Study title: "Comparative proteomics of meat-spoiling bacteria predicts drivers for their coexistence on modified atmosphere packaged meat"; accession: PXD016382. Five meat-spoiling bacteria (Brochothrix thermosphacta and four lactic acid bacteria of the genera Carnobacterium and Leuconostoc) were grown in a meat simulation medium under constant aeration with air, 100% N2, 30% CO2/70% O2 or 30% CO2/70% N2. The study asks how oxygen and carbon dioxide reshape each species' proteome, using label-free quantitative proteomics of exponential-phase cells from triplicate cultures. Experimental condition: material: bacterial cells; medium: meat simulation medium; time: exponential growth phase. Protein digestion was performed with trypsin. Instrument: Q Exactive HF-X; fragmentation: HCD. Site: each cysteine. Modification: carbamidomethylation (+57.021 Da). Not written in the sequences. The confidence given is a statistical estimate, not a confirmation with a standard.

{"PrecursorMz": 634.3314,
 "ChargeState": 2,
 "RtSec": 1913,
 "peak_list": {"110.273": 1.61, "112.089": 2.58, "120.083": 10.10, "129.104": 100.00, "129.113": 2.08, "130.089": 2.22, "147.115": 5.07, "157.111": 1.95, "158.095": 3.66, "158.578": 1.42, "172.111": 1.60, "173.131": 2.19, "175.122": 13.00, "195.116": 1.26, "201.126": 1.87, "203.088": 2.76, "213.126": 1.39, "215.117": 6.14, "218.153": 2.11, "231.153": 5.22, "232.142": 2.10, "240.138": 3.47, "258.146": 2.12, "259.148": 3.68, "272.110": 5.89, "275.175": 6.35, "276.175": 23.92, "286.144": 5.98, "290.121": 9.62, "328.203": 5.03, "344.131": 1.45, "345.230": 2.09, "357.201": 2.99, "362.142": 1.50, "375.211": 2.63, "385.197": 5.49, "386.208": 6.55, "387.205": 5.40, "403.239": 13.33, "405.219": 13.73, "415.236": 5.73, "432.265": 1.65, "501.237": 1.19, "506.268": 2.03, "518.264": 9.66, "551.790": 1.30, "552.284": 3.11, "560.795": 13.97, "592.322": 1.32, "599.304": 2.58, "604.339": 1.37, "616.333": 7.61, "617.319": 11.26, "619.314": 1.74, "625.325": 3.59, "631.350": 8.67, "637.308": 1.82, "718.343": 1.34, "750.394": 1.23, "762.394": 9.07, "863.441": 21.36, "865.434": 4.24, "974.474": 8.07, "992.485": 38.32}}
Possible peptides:
* FKETMIDQGAK | 0.99
Calculated mass: 1266.6278 Da | Mass error: +16.1 ppm | Taxon: Carnobacterium divergens | Observed mass: 1266.648 Da | Order not shown by the fragments: none
What each peak is:
  147.12 y1
  218.15 y2
  275.18 y3
  403.24 y4
  518.26 y5
  631.35 y6
  762.39 y7
  863.44 y8
  992.49 y9
  560.80 y10^2+
  276.18 b2
  405.22 b3
  506.27 b4
  637.31 b5
  750.39 b6
  129.10 y1-H2O
  130.09 y1-NH3
  201.13 y2-NH3
  258.15 y3-NH3
  386.21 y4-NH3
  501.24 y5-NH3
  974.47 y9-H2O
  551.79 y10-H2O^2+
  552.28 y10-NH3^2+
  259.15 b2-NH3
  387.21 b3-H2O
  625.33 precursor-H2O^2+
  344.13 ETM-H2O internal
  362.14 ETM internal
  120.08 Imm-F